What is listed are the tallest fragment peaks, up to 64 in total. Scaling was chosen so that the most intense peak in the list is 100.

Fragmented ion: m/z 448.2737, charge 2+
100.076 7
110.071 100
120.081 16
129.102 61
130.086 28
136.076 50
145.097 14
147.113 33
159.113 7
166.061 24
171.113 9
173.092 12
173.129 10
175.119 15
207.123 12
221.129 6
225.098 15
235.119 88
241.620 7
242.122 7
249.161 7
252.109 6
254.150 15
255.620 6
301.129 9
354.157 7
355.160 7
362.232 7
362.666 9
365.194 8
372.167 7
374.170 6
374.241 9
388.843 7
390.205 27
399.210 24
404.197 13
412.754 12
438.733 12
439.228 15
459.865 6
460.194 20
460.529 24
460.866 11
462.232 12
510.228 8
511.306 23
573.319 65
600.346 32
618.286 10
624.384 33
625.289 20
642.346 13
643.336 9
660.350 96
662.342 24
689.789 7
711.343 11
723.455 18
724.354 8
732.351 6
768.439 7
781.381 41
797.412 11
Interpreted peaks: 147.113 (y1 +K), 374.241 (y3 +NI), 511.306 (y4 +H), 624.384 (y5 +L), 723.455 (y6 +V), 362.232 (y6++), 412.754 (y7++ +T), 173.092 (b2 +AT), 129.102 (y1-H2O), 130.086 (y1-NH3), 254.150 (b3-H2O), 145.097 (a2), 365.194 (int(LHN)), 110.071 (H immonium)
Proposed peptide: ATVLHNIK
Confidence: 99%
Modified residues: none
Formula: C40H70N12O11
Monoisotopic mass: 894.5287 Da
Error: +4.6 ppm
Share of listed intensity explained: 30%
Bond coverage: 6 of 7
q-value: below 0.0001
Protein: CinA-like protein (Celly_0482, F0R9J5)
Observed mass: 894.533 Da
Residues whose order the peaks leave open: N6-I7

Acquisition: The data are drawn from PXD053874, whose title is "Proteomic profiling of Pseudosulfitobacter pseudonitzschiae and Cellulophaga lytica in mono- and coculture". Species in the dataset: Cellulophaga lytica and Pseudosulfitobacter pseudonitzschiae. Conditions of this sample: material: cells from agar colonies; medium: RMAR agar (1.2% agar). Protease: trypsin. Acquired on Orbitrap Exploris 480 with HCD.